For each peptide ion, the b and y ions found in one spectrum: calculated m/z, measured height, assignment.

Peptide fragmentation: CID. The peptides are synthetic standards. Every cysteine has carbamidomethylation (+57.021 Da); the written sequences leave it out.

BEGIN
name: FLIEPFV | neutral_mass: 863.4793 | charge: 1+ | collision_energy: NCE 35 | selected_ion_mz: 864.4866
M/Z	Relative intensity	assignment
362.207	100	y3
503.286	35	b4
747.408	27	b6
491.250	19	y4
265.155	8	y2
604.334	8	y5
374.244	6	b3
600.339	5	b5
261.160	4	b2
717.418	2	y6
END

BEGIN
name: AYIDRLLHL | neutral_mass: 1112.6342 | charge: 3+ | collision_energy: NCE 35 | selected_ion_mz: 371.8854
M/Z	Relative intensity	assignment
440.274	100	y7(2+)
235.108	11	b2
521.806	8	y8(2+)
383.732	6	y6(2+)
348.192	1	b3
491.777	1	b8(2+)
END

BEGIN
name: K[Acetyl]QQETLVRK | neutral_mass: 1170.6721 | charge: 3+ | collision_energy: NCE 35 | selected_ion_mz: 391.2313
M/Z	Relative intensity	assignment
385.706	100	b6(2+)
402.282	34	y3
308.711	33	y5(2+)
437.261	27	y7(2+)
515.366	27	y4
299.171	19	b2
556.273	17	b4
373.232	11	y6(2+)
501.291	11	y8(2+)
616.414	9	y5
513.291	8	b8(2+)
258.187	7	y4(2+)
303.214	6	y2
329.164	6	b5(2+)
657.320	6	b5
427.230	5	b3
147.113	4	y1
201.645	2	y3(2+)
278.640	1	b4(2+)
770.404	1	b6
END

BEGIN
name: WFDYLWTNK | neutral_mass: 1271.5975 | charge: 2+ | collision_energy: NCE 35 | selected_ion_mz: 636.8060
M/Z	Relative intensity	assignment
939.457	100	y7
548.283	36	y4
824.430	25	y6
362.203	23	y3
334.155	20	b2
725.329	18	b5
661.367	17	y5
449.182	13	b3
612.245	13	b4
261.156	12	y2
911.409	12	b6
1126.499	12	b8
1086.526	11	y8
470.232	6	y7(2+)
543.766	6	y8(2+)
1012.456	5	b7
412.719	2	y6(2+)
331.187	1	y5(2+)
END

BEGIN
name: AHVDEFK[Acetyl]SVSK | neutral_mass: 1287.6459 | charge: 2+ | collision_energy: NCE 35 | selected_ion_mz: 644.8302
M/Z	Relative intensity	assignment
1080.557	100	y9
981.489	75	y8
209.103	31	b2
609.312	31	y10(2+)
308.172	25	b3
737.419	15	y6
869.415	15	b7
420.245	14	y4
866.462	13	y7
590.351	10	y5
552.241	9	b5
1055.516	9	b9
423.199	7	b4
699.310	7	b6
234.145	6	y2
1142.548	5	b10
956.447	4	b8
333.213	2	y3
571.777	2	b10(2+)
491.248	1	y8(2+)
END

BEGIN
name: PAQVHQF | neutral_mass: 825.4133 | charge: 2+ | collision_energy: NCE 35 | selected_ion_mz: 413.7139
M/Z	Relative intensity	assignment
331.174	100	b6(2+)
658.331	58	y5
533.283	57	b5
396.224	39	b4
729.368	33	y6
530.272	32	y4
297.156	30	b3
431.204	30	y3
166.086	28	y1
169.097	27	b2
294.145	24	y2
661.342	10	b6
365.188	9	y6(2+)
267.145	7	b5(2+)
329.669	4	y5(2+)
END

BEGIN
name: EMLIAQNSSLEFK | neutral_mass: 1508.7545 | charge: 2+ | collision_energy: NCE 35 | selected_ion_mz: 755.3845
M/Z	Relative intensity	assignment
1023.511	100	y9
952.473	37	y8
824.415	33	y7
1136.595	25	y10
374.174	18	b3
710.372	18	y6
625.343	17	y11(2+)
355.690	14	y6(2+)
487.258	13	b4
294.181	12	y2
1216.588	12	b11
423.224	10	y3
558.296	10	b5
690.863	9	y12(2+)
623.340	8	y5
261.090	7	b2
536.308	7	y4
568.801	7	y10(2+)
686.354	7	b6
1087.545	6	b10
1249.679	6	y11
1363.656	6	b12
800.397	4	b7
512.259	3	y9(2+)
974.461	3	b9
887.429	2	b8
1380.719	2	y12
END

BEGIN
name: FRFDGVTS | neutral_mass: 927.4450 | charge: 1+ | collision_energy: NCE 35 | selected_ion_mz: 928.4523
M/Z	Relative intensity	assignment
566.272	100	b4
823.410	8	b7
304.177	6	b2
722.362	5	b6
623.294	3	b5
451.245	2	b3
625.283	2	y6
781.384	1	y7
END

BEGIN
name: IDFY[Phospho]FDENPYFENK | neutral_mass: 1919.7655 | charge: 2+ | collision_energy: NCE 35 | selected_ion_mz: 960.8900
M/Z	Relative intensity	assignment
797.383	100	y6
911.426	66	y7
1124.397	48	b8
846.835	40	y12(2+)
1302.564	40	y10
1155.495	30	y9
619.216	22	b4
881.312	22	b6
537.267	21	y4
1010.354	19	b7
1040.468	18	y8
1531.582	18	b11
904.348	16	y13(2+)
766.285	14	b5
1384.513	14	b10
1545.593	11	y11
390.198	10	y3
1660.624	9	b12
773.300	7	y11(2+)
700.330	6	y5
1774.667	6	b13
376.187	5	b3
1221.450	5	b9
520.738	4	y8(2+)
1692.662	4	y12
651.786	2	y10(2+)
456.217	1	y7(2+)
END